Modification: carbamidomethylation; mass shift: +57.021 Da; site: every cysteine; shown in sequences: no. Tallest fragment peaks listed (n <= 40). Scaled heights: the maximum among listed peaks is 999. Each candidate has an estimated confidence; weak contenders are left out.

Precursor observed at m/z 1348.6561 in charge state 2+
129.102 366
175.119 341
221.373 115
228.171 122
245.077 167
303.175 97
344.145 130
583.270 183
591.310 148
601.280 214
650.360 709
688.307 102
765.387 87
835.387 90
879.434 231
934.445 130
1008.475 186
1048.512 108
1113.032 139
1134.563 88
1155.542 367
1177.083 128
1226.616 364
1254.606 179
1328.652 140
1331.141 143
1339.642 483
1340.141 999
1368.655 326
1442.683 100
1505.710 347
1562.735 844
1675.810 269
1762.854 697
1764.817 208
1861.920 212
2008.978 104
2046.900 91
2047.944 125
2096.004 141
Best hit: EDVKESFVSLGHNVFENDSFLQR, 0.99
Formula: C119H178N32O40
Monoisotopic mass: 2695.2878 Da
Share of listed intensity explained: 88%
Cleavages seen: 19 of 22
From protein: UDP-glucuronosyltransferase 1A1 (UGT1A1, P22309)
Species: Homo sapiens
Order taken from the database: E1-D2, S19-L21
Labelled peaks: {"175.119": "y1", "228.171": "int(VK)", "245.077": "b2", "303.175": "y2", "344.145": "b3", "583.270": "b5-18", "601.280": "b5", "650.360": "y5", "688.307": "b6", "765.387": "y6", "835.387": "b7", "879.434": "y7", "934.445": "b8", "1008.475": "y8", "1048.512": "y18^2+", "1113.032": "y19^2+", "1134.563": "b10", "1155.542": "y9", "1177.083": "y20^2+", "1226.616": "y21^2+", "1254.606": "y10", "1328.652": "b12", "1339.642": "precursor-18^2+", "1340.141": "precursor-17^2+", "1368.655": "y11", "1442.683": "b13", "1505.710": "y12", "1562.735": "y13", "1675.810": "y14", "1762.854": "y15", "1861.920": "y16", "2008.978": "y17", "2096.004": "y18"}

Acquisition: Taxon: Homo sapiens. Sample details: material: liver tissue; method: LC-MS/MS, Q Exactive HF. Cleavage enzyme: trypsin. MS/MS fragmentation: HCD.